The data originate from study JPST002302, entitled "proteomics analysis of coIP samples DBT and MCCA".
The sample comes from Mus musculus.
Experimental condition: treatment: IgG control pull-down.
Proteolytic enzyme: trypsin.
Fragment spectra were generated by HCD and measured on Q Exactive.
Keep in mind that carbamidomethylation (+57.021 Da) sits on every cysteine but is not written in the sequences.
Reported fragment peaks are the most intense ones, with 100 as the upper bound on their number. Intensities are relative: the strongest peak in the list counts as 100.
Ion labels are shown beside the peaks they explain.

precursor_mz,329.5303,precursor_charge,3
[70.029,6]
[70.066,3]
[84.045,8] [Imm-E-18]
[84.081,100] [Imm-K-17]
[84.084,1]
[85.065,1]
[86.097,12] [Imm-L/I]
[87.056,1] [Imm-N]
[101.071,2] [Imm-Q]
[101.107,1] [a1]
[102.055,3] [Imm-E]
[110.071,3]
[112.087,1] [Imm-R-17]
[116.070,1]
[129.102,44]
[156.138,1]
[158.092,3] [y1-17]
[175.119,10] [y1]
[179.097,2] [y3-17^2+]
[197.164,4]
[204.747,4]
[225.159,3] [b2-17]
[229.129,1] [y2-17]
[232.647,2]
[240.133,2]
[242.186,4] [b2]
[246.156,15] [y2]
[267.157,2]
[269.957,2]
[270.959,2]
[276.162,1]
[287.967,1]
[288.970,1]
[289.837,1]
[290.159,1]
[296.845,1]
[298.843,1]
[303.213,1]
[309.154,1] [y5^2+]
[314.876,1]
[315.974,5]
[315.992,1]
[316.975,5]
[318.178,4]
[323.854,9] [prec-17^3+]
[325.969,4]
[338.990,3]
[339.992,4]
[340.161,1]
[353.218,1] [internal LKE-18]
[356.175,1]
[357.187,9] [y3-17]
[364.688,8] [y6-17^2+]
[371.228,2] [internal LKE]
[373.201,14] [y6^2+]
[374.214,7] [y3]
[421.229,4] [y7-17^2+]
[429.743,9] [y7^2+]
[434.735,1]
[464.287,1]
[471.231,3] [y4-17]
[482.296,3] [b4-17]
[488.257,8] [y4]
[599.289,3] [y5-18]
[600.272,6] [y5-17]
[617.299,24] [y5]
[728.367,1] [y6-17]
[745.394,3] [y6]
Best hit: KLKENQAR [firm, 99%]
Theoretical neutral mass: 985.5669 Da | Precursor mass error: +2.2 ppm | Intensity explained: 70% | Cleavages seen: 7 of 7 | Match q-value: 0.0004 | Protein: Myosin-6 (Myh6, Q02566) | Residues whose order the peaks leave open: none